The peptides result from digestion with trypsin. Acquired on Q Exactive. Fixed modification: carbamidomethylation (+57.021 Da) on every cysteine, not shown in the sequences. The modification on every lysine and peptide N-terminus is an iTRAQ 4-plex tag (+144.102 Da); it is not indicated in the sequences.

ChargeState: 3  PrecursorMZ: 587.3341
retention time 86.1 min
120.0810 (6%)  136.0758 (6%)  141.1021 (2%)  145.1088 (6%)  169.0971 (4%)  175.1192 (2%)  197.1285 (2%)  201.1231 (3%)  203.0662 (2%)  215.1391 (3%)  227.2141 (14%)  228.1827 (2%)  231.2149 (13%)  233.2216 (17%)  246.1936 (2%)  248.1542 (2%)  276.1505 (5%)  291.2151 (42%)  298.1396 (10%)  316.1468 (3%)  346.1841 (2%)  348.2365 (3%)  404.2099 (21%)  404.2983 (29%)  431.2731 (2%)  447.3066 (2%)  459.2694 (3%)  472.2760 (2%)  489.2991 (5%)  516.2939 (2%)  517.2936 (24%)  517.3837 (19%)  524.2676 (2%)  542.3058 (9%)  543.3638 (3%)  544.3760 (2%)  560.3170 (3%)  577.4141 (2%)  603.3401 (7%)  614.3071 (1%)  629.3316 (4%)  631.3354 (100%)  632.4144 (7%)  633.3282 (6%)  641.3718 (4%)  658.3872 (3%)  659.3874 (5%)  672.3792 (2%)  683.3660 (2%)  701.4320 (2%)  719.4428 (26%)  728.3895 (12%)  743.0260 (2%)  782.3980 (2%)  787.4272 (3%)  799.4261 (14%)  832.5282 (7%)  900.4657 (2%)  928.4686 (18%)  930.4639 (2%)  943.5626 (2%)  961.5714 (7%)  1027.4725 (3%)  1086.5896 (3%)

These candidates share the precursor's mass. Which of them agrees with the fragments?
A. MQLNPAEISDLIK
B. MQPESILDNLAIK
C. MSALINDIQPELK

Final answer: A, MQLNPAEISDLIK. Counting the matched b and y ions gives 14 for A, 4 for B and 3 for C.

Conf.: 99%
Identified fragments:
* 291.2151 = y1
* 404.2983 = y2
* 517.3837 = y3
* 632.4144 = y4
* 719.4428 = y5
* 832.5282 = y6
* 961.5714 = y7
* 276.1505 = b1
* 404.2099 = b2
* 517.2936 = b3
* 631.3354 = b4
* 728.3895 = b5
* 799.4261 = b6
* 928.4686 = b7
* 701.4320 = y5-H2O
* 943.5626 = y7-H2O
* 614.3071 = b4-NH3
* 782.3980 = b6-NH3
* 248.1542 = a1
* 489.2991 = a3
* 603.3401 = a4
* 141.1021 = int(PA-CO)
* 169.0971 = int(PA)
* 201.1231 = int(IS)
* 203.0662 = int(SD)
* 298.1396 = int(PAE)
* 145.1088 = whole tag